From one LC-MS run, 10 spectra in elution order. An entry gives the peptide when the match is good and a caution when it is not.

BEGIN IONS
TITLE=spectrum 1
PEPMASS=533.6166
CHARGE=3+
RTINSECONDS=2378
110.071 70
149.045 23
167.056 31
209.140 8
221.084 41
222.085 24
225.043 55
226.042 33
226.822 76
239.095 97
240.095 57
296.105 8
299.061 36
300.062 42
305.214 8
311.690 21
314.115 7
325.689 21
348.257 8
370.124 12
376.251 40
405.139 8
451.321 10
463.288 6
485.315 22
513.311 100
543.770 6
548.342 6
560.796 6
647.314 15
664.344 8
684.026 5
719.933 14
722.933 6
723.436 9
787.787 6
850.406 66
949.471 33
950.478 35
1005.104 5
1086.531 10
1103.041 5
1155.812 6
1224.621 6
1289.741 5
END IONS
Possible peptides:
- [+304.2071]-AHHVGEW[+31.9898]ASLR (0.85)
Ions assigned:
* 513.311 = b2
* 110.071 = immonium H
* 850.406 = y7
* 376.251 = b1
* 950.478 = y8+i
* 949.471 = y8
* 485.315 = a2
* 325.689 = b3^2
* 647.314 = y5-NH3
* 1086.531 = y9
* 664.344 = y5
* 305.214 = whole tag
* 405.139 = internal GEW[+31.9898]
* 348.257 = a1
* 543.770 = y9^2

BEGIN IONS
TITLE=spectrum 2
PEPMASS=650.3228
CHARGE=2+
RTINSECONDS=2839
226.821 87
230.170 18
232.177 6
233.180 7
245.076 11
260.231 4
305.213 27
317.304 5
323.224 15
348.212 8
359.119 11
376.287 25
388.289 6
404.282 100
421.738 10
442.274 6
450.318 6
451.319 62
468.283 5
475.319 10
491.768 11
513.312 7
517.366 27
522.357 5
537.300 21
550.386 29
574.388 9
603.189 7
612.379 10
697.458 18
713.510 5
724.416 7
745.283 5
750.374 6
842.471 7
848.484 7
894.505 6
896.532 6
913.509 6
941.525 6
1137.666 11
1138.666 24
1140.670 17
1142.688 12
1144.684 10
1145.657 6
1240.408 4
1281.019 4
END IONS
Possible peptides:
- DENDEFVK[+304.2071] (0.98)
Ions assigned:
* 451.319 = y1
* 550.386 = y2
* 305.213 = whole tag
* 697.458 = y3
* 359.119 = b3
* 245.076 = b2
* 603.189 = b5
* 941.525 = y5

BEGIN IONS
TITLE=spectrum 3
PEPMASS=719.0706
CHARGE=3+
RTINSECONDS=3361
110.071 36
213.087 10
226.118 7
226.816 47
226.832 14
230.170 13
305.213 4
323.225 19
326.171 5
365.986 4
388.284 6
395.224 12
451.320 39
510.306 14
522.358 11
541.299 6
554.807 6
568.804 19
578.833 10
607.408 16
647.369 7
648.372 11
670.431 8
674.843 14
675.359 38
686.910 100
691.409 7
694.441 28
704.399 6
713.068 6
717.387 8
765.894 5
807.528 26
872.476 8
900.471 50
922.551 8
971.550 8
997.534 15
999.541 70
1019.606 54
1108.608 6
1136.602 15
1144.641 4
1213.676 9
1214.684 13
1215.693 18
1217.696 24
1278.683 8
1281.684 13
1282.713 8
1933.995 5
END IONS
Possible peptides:
- [+304.2071]-Q[-17.0265]ASTPQVHPDLSGVK[+304.2071] (0.50)
- [+304.2071]-QASTPQ[-17.0265]VHPDLSGVK[+304.2071] (0.20)
Positional isomers that this scan does not fully resolve.
Ions assigned for the first candidate:
* 999.541 = b7
* 1019.606 = y7
* 900.471 = b6
* 451.320 = y1
* 675.359 = b4
* 110.071 = immonium H
* 694.441 = y4
* 807.528 = y5
* 568.804 = b8^2
* 607.408 = y3
* 1136.602 = b8
* 510.306 = y7^2
* 674.843 = b10^2
* 213.087 = internal PD
* 578.833 = y8^2
* 971.550 = a7
* 922.551 = y6
* 872.476 = a6
* 647.369 = a4
* 226.118 = internal PQ
* 1108.608 = a8
* 713.068 = parent-H2O^3
* 326.171 = internal PDL
* 765.894 = b12-H2O^2
* 305.213 = whole tag

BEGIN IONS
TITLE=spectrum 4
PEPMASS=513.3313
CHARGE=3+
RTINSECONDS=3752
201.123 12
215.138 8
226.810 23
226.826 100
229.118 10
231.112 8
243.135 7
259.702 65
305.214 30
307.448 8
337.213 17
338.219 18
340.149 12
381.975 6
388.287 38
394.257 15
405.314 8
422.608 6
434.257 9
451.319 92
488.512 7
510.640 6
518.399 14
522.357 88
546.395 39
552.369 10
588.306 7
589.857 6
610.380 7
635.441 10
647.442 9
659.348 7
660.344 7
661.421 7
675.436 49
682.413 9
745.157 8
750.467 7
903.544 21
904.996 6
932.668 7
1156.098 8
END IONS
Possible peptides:
- K[+304.2071]IELDLAK[+304.2071] (0.90)
Ions assigned:
* 451.319 = y1
* 522.357 = y2
* 675.436 = b3
* 546.395 = b2
* 305.214 = whole tag
* 903.544 = b5
* 338.219 = b3^2
* 518.399 = a2
* 201.123 = internal LD-CO
* 635.441 = y3
* 229.118 = internal LD
* 647.442 = a3
* 215.138 = internal IE-CO
* 405.314 = a1
* 243.135 = internal IE
* 750.467 = y4

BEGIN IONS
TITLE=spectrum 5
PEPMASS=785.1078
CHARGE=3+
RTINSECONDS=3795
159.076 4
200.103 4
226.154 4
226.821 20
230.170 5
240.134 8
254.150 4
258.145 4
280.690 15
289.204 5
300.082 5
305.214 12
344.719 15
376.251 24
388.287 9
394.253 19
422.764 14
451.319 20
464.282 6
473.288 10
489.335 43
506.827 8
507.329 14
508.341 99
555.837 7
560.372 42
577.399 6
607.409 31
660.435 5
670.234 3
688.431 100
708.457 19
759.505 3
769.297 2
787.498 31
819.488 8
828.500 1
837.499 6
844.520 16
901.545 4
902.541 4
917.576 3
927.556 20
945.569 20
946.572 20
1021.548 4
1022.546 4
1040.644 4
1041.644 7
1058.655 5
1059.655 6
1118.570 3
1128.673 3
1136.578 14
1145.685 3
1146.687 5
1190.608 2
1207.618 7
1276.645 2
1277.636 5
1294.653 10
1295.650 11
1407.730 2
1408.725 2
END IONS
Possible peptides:
- [+304.2071]-AIAQMK[+304.2071]TN[+0.9840]GTM[+15.9949]EK[+304.2071] at M+1 (0.90)
Ions assigned:
* 688.431 = b4
* 489.335 = b2
* 560.372 = b3
* 376.251 = b1
* 451.319 = y1
* 305.214 = whole tag
* 660.435 = a4

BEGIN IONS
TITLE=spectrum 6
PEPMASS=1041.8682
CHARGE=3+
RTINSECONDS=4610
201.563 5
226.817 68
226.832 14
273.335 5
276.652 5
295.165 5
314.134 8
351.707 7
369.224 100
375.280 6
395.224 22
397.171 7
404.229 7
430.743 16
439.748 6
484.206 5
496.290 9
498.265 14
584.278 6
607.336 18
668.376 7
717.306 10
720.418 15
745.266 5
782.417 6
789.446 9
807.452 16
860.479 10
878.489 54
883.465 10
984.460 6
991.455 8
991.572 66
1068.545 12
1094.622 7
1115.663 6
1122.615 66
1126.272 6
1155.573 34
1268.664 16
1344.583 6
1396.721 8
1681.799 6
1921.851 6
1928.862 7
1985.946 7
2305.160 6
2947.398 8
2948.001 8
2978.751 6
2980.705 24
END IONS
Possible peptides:
- [+304.2071]-NSTLSALMP[+15.9949]SETSSQISNATNGIEPPR at M+1 (0.80)
- [+304.2071]-NSTLSALM[+15.9949]PSETSSQISNATNGIEPPR at M+1 (0.10)
Positional isomers that this scan does not fully resolve.
Ions assigned for the first candidate:
* 369.224 = y3
* 991.572 = b7
* 1122.615 = b8
* 878.489 = b6
* 1155.573 = y11
* 607.336 = b3
* 807.452 = b5
* 1268.664 = y12
* 720.418 = b4
* 498.265 = y4
* 1068.545 = y10
* 883.465 = y8
* 860.479 = b6-H2O
* 789.446 = b5-H2O
* 1396.721 = y13
* 1094.622 = a8
* 668.376 = y6
* 782.417 = y7

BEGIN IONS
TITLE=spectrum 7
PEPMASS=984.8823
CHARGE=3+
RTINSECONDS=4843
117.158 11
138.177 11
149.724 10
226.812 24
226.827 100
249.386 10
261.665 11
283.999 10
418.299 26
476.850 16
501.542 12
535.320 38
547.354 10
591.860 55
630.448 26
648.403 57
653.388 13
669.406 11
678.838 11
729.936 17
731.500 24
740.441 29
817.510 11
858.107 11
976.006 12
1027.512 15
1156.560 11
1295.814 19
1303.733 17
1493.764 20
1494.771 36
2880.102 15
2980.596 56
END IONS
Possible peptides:
- [+304.2071]-RDPSLPVIIYPAAVQGDDAPGQIVR at M+1 (0.90)
Ions assigned:
* 648.403 = b9^2
* 591.860 = b8^2
* 535.320 = b7^2
* 1494.771 = y15+i
* 740.441 = y7
* 1493.764 = y15
* 1295.814 = b9
* 729.936 = b10^2
* 1027.512 = y10
* 669.406 = y6

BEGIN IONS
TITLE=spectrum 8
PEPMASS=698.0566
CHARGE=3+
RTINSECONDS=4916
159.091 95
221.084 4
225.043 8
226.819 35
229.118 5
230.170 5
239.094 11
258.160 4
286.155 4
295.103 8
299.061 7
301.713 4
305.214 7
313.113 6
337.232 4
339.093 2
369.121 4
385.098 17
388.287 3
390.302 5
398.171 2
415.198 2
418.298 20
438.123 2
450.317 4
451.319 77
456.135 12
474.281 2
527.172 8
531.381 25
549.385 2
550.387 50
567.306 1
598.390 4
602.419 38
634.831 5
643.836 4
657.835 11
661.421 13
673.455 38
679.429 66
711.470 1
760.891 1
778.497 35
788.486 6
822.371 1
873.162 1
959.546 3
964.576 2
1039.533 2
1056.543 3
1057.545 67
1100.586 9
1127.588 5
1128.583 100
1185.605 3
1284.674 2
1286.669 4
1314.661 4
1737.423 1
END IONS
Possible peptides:
- [+304.2071]-IIAADN[-17.0265]GDAWVEVK[+304.2071] (0.45)
Ions assigned:
* 1128.583 = b9
* 159.091 = immonium W
* 451.319 = y1
* 1057.545 = b8
* 679.429 = y3
* 550.387 = y2
* 602.419 = b3
* 673.455 = b4
* 778.497 = y4
* 531.381 = b2
* 418.298 = b1
* 385.098 = internal DN[-17.0265]GD
* 661.421 = y3-H2O
* 1100.586 = a9
* 305.214 = whole tag
* 788.486 = b5
* 229.118 = internal VE
* 390.302 = a1
* 1314.661 = b10
* 643.836 = y9-H2O^2
* 286.155 = internal WV
* 1286.669 = y9-H2O
* 258.160 = internal WV-CO
* 415.198 = internal WVE
* 1039.533 = b8-H2O
* 964.576 = y5
* 474.281 = y5-NH3^2
* 567.306 = y7-NH3^2

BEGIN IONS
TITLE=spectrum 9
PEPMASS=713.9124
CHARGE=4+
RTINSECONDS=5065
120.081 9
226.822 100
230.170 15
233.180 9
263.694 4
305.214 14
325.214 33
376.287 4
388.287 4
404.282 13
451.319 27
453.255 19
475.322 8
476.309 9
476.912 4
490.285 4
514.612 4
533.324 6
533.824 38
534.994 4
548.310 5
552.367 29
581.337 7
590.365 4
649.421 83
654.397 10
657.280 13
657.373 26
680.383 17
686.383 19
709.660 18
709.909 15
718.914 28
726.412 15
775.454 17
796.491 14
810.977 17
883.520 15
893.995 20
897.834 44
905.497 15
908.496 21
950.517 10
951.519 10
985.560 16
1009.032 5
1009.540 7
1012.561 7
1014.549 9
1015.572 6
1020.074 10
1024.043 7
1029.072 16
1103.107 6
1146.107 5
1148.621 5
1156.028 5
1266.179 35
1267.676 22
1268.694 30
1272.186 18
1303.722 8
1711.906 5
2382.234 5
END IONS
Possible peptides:
- [+304.2071]-VK[+304.2071]DDLQELAVVESFPTK[+304.2071] with a sodium ion in place of a proton (+21.982 Da) (unlocalised) (0.90)
Ions assigned:
* 649.421 = y3
* 533.824 = b4^2
* 325.214 = y3^2
* 552.367 = y2
* 718.914 = b7^2
* 451.319 = y1
* 893.995 = y13^2
* 709.660 = parent-NH3^4
* 775.454 = b8^2
* 810.977 = b9^2
* 1029.072 = b13^2
* 985.560 = b12^2
* 709.909 = b7-H2O^2
* 883.520 = y5
* 796.491 = y4
* 305.214 = whole tag
* 404.282 = b1
* 951.519 = y14^2
* 1020.074 = b13-H2O^2
* 654.397 = b6^2
* 120.081 = immonium F
* 476.309 = b3^2
* 1303.722 = y9
* 1009.540 = y15^2+i
* 1009.032 = y15^2
* 590.365 = b5^2
* 376.287 = a1

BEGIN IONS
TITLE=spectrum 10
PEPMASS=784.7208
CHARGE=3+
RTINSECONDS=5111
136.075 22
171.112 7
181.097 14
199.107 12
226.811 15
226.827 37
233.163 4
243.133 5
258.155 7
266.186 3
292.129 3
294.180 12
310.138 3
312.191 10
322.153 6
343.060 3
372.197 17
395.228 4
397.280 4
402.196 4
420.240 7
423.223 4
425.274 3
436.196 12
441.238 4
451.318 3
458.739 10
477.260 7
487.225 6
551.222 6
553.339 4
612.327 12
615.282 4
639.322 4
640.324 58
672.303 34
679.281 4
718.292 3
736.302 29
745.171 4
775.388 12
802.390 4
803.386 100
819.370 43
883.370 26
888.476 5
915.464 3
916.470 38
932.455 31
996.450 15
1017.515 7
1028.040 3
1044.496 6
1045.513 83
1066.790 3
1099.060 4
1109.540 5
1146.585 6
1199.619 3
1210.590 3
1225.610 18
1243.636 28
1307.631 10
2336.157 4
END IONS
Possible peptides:
- [+304.2071]-DGYYLEPTILFGQN[+0.9840]NM[+15.9949]R (0.98)
Ions assigned:
* 803.386 = b4
* 1045.513 = b6
* 640.324 = b3
* 819.370 = y7-CH4SO
* 916.470 = b5
* 672.303 = y6-CH4SO
* 932.455 = y8-CH4SO
* 736.302 = y6
* 1243.636 = y11-CH4SO
* 883.370 = y7
* 136.075 = immonium Y
* 1225.610 = b8-H2O
* 372.197 = y3-CH4SO
* 996.450 = y8
* 181.097 = internal PT-H2O
* 294.180 = internal PTI-H2O
* 612.327 = a3
* 436.196 = y3
* 775.388 = y13^2
* 199.107 = internal PT
* 312.191 = internal PTI
* 1307.631 = y11
* 420.240 = b1
* 477.260 = b2
* 1017.515 = a6
* 258.155 = y2-CH4SO
* 171.112 = internal PT-CO
* 551.222 = y4
* 487.225 = y4-CH4SO
* 322.153 = y2
* 1146.585 = y10-CH4SO
* 888.476 = a5
* 1109.540 = y9
* 243.133 = internal LE
* 615.282 = y5-CH4SO
* 679.281 = y5
* 1210.590 = y10
* 425.274 = internal PTIL

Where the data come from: Digestion protease: trypsin. Spectrometer: Orbitrap Fusion Lumos.